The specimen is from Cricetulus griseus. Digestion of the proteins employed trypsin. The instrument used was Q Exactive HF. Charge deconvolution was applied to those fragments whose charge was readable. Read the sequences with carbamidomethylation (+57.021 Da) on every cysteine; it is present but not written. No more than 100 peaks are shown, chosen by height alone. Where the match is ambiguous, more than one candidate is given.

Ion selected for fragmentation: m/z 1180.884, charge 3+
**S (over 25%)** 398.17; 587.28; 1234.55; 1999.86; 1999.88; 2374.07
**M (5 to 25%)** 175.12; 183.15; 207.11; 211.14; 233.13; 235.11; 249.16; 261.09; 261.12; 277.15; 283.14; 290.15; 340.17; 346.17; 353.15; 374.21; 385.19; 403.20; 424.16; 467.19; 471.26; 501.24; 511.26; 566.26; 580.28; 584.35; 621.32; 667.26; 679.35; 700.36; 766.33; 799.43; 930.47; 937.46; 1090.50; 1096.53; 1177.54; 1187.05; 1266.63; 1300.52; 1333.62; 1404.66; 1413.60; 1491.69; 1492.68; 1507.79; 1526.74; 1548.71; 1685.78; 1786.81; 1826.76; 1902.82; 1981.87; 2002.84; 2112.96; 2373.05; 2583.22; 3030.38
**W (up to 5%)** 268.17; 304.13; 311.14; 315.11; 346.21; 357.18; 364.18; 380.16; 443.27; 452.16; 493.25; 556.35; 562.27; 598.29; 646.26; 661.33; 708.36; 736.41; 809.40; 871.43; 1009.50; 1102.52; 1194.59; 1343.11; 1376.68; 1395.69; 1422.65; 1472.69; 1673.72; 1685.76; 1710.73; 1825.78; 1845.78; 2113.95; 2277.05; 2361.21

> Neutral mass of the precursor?
The expression (m/z − 1.00728) × 3 evaluates to 3539.630 Da.

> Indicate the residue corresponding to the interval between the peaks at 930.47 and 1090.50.
With a residue mass of 160.03, cysteine (C) with carbamidomethylation matches the gap of 160.03.

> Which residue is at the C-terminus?
Arginine [R].

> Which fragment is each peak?
175.12	y1
290.15	y2
587.28	y5
700.36	y6
799.43	y7
930.47	y8
1090.50	y9
1177.54	y10
1234.55	y11
1333.62	y12
1404.66	y13
1491.69	y14
1548.71	y15
1685.78	y16
1902.82	y18
1999.88	y19
2112.96	y20
1187.05	y22++
2583.22	y24
1422.65	y26++
3030.38	y28
235.11	b2
398.17	b3
511.26	b4
598.29	b5
1981.87	y19-H2O
380.16	b3-H2O
493.25	b4-H2O
580.28	b5-H2O
679.35	b6-H2O
207.11	a2
183.15	internal PL-CO
211.14	internal PL
233.13	internal PY-CO
249.16	internal YL-CO
261.12	internal PY
268.17	internal IPG
277.15	internal YL
283.14	internal FY-CO
311.14	internal FY
315.11	internal PGC
346.17	internal YLS-H2O
364.18	internal YLS
374.21	internal LPY
471.26	internal PLPY
584.35	internal PLPYI
1492.68	y14 13C
2113.95	y20 13C

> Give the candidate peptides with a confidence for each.
SFYLSVCTPLPYIPGCHGSAVGSCMVLPAEDR
Match probability: 99%

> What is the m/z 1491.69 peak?
The ion y14 gives the peak at m/z 1491.69; it corresponds to the last 14 residues (SAVGSCMVLPAEDR), charge 1+.

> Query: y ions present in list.
y1, y2, y5, y6, y7, y8, y9, y10, y11, y12, y13, y14, y15, y16, y18, y19, y20, y22, y24, y26 and y28.

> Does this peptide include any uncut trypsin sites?
No, none.